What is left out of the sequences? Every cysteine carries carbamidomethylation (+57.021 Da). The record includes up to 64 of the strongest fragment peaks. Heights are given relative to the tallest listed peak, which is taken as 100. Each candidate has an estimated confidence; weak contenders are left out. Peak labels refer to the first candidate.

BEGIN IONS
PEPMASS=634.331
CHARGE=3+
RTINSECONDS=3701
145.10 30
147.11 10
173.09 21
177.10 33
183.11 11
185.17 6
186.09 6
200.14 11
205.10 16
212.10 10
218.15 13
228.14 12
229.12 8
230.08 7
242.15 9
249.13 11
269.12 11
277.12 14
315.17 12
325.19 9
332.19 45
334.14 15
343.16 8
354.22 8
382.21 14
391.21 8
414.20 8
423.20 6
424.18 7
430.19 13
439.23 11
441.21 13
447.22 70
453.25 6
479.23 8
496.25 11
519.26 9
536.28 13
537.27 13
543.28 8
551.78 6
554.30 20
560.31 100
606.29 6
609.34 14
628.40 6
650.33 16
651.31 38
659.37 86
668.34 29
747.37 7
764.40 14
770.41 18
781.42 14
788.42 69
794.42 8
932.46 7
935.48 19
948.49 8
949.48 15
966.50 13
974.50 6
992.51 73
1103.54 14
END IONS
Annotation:
a2: 145.10
y1: 147.11
b2: 173.09
GF-CO internal: 177.10
QG internal: 186.09
y2-H2O: 200.14
GF internal: 205.10
b3-H2O: 212.10
y2: 218.15
NL internal: 228.14
EV internal: 229.12
DN internal: 230.08
LQ internal: 242.15
FE-CO internal: 249.13
GPN internal: 269.12
FE internal: 277.12
y3-NH3: 315.17
PNL internal: 325.19
y3: 332.19
GFE internal: 334.14
IDN internal: 343.16
GPNL internal: 382.21
IDNA internal: 414.20
b5-H2O: 423.20
b5-NH3: 424.18
y4-NH3: 430.19
PNLN internal: 439.23
b5: 441.21
y4: 447.22
b6-H2O: 536.28
b6-NH3: 537.27
y5-NH3: 543.28
y10-H2O 2+: 551.78
b6: 554.30
y5: 560.31
b7-H2O: 650.33
b7-NH3: 651.31
y6: 659.37
b7: 668.34
b8-NH3: 764.40
y7-H2O: 770.41
b8: 781.42
y7: 788.42
y8: 935.48
b10-H2O: 948.49
b10-NH3: 949.48
b10: 966.50
y9-H2O: 974.50
y9: 992.51
y10-NH3: 1103.54
Interpretation: TAGPNLNLQGFEVIDNAK, 99%
Modified residues: none; Molecular formula: C83H133N23O28; Calculated mass: 1899.9690 Da; Matched intensity: 90%; Measured neutral mass: 1899.971 Da

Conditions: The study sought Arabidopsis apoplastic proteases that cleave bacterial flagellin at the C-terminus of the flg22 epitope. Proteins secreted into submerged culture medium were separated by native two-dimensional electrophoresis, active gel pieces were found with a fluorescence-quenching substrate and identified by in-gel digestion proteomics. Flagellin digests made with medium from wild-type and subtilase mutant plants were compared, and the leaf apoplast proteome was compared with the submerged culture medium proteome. Experimental condition: organism: Arabidopsis thaliana; strain: Columbia; material: submerged culture medium; genotype: wild type; medium: B5 liquid medium with 1% sucrose; extract: Lys-C/trypsin digest. The peptides result from digestion with trypsin. The instrument in this experiment was Q Exactive; ions were fragmented by HCD.